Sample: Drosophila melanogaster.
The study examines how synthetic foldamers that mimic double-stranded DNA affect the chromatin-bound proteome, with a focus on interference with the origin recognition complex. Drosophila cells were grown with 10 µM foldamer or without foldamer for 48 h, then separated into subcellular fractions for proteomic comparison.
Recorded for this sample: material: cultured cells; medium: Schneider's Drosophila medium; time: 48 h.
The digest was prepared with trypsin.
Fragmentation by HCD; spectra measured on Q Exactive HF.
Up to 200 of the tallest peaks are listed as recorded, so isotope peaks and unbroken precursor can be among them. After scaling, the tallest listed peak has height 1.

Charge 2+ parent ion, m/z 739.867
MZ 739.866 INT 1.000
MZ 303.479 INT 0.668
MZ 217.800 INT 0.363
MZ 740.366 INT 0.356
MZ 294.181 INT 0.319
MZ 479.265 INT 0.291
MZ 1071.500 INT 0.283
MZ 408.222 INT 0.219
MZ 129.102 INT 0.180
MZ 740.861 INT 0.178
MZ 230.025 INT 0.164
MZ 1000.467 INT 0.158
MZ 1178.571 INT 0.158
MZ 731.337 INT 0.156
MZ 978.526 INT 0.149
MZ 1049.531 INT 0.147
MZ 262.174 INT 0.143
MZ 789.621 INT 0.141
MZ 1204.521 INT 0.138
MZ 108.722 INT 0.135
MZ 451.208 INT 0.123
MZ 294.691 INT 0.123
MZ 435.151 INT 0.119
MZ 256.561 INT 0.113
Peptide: KGDEAGAGNTVANFK
Estimated confidence: fairly confident
Molecular formula: C62H99N19O23
Matched intensity: 61%
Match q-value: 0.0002
From protein: LD43819p (Dmel\CG1416, Q9V9Q4)
Observed mass: 1477.719 Da
Stretches of unproven order: K1-D3, A5-T10, F14-K15
Peak labels:
- 294.181: y2
- 408.222: y3
- 479.265: y4
- 1049.531: y11
- 1178.571: y12
- 451.208: b10 2+
- 1000.467: b11
- 1071.500: b12
- 129.102: y1-H2O
- 731.337: p-NH3 2+
- 739.866: p 2+
- 740.366: p 2+ isotope
- 740.861: p 2+ 2nd isotope